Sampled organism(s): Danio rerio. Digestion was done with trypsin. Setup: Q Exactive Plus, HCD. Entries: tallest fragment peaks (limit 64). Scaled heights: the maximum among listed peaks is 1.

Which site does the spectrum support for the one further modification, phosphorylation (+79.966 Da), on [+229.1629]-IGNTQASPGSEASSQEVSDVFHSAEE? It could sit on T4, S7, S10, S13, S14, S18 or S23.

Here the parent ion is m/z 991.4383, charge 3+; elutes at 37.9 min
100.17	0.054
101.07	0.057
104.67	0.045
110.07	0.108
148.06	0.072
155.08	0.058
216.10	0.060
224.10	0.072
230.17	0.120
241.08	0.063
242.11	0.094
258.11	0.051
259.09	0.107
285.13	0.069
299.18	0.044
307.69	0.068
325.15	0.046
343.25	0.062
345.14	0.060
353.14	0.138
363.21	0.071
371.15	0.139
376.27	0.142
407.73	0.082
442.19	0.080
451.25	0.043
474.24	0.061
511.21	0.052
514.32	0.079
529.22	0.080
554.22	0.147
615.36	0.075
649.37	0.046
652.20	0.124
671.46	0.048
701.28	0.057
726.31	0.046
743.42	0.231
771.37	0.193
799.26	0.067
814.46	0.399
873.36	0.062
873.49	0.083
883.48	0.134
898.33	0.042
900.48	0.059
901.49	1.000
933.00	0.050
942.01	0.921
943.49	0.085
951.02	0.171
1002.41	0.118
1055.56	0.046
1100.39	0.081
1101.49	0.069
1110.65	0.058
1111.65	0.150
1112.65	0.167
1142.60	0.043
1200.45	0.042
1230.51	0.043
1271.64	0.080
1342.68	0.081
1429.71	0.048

Supporting ion data: y5 at 652.20, y6 at 799.26 and y7 at 898.33. Fit: S23, not S18. S23 accounts for y5 at 652.20, y6 at 799.26 and y9 at 1100.39, which S14 cannot do. Supporting ion data: y5 at 652.20, y6 at 799.26 and y9 at 1100.39. Fit: S23, not S13. [+229.1629]-IGNTQASPGSEASSQEVSDVFHS[+79.9663]AEE, with S23 as the site.

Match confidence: very strong, 99%
Explained peaks: 101.07 [immonium Q], 110.07 [immonium H], 148.06 [y1], 155.08 [internal PG], 216.10 [internal NT], 224.10 [internal SPG-H2O], 230.17 [intact tag], 242.11 [internal SPG], 258.11 [internal QE], 259.09 [y2-H2O], 285.13 [internal FH], 343.25 [b1], 345.14 [internal SQE], 371.15 [internal PGSE], 442.19 [internal PGSEA], 514.32 [b3], 529.22 [internal PGSEAS], 554.22 [y5-H3PO4], 615.36 [b4], 652.20 [y5], 701.28 [y6-H3PO4], 743.42 [b5], 799.26 [y6], 814.46 [b6], 873.49 [a7], 883.48 [b7-H2O], 898.33 [y7], 901.49 [b7], 1002.41 [y9-H3PO4], 1055.56 [b9], 1100.39 [y9], 1101.49 [y10-H3PO4], 1142.60 [b10], 1230.51 [y11-H3PO4], 1271.64 [b11], 1342.68 [b12], 1429.71 [b13]